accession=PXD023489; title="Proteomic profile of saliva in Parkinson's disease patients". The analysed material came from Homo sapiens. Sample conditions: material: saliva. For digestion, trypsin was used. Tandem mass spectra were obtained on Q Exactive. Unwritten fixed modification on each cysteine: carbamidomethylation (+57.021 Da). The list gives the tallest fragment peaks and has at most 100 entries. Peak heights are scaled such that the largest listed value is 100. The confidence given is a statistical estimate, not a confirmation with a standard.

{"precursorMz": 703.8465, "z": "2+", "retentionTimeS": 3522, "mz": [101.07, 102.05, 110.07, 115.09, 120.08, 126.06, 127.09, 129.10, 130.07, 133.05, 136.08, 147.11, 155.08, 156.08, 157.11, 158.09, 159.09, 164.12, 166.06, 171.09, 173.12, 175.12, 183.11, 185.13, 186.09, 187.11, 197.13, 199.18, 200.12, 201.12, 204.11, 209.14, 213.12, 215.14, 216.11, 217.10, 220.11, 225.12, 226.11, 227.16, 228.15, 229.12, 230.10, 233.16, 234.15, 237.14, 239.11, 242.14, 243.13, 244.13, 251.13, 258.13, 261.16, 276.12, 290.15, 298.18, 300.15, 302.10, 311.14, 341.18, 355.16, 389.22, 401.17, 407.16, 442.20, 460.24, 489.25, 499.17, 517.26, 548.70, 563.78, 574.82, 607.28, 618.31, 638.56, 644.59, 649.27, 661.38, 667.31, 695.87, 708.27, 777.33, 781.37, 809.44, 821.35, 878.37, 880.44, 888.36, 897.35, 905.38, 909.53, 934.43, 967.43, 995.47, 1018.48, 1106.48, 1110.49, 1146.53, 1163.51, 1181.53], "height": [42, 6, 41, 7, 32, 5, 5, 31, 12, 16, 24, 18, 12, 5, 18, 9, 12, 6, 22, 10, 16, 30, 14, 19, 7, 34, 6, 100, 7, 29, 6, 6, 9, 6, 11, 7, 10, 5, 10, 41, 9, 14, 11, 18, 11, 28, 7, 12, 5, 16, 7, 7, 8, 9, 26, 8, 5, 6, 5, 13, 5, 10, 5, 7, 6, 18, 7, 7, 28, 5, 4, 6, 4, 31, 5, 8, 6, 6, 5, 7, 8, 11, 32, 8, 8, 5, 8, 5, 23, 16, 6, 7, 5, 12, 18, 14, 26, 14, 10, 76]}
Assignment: FIQLQQCAQDR (0.90)
Modifications: only the fixed ones
Matched intensity: 17%
Bonds covered: 8 of 10
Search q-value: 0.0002
Source protein: Ly6/PLAUR domain-containing protein 3 (LYPD3, O95274)
Location: 102-112
Taxon: Homo sapiens
Stretches of unproven order: F1-I2, A8-Q9
Peak labels: y1 (175.12), y2 (290.15), y4 (489.25), y5 (649.27), y6 (777.33), y7 (905.38), y8 (1018.48), y9 (1146.53), b2 (261.16), b3 (389.22), y3-17 (401.17), y7-17 (888.36), a2 (233.16), imm Q (101.07), imm F (120.08)